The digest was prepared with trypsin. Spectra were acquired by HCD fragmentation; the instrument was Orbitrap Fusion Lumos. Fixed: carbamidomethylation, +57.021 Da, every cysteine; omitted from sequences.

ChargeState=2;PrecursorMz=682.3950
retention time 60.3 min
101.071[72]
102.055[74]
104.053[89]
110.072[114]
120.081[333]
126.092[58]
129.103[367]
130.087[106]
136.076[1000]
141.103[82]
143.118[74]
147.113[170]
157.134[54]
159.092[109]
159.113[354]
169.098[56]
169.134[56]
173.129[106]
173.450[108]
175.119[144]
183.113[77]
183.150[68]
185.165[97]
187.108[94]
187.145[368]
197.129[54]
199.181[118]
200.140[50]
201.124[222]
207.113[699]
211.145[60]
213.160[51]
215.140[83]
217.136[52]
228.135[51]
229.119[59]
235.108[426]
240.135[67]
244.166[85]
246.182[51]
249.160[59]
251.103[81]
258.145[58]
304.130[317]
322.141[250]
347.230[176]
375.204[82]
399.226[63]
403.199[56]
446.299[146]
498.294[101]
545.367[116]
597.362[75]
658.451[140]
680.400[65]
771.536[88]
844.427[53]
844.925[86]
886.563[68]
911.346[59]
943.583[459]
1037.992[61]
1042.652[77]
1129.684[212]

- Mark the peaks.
  y1 147.113
y2 246.182
y3 347.230
y4 446.299
y5 545.367
y6 658.451
y7 771.536
y8 886.563
y9 943.583
y10 1042.652
y11 1129.684
b2 235.108
b3 322.141
y1-H2O 129.103
y1-NH3 130.087
b3-H2O 304.130
b4-H2O 403.199
a2 207.113
internal SV-CO 159.113
internal SV-H2O 169.098
internal VT-CO 173.129
internal VT-H2O 183.113
internal IV-CO 185.165
internal SV 187.108
internal VT 201.124
internal IV 213.160
internal DI 229.119
internal ASV-H2O 240.135
internal ASV 258.145
internal GDII 399.226
imm. Y 136.076

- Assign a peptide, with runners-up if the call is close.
  YASVGDIIVVTVK
Posterior probability: 0.99

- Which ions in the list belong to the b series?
  b2 and b3.

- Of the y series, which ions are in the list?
  y1, y2, y3, y4, y5, y6, y7, y8, y9, y10 and y11.

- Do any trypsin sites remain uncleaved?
  Count: 0.

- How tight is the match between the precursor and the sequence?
  Calculation gives m/z 682.3952, hence an error of -0.3 ppm.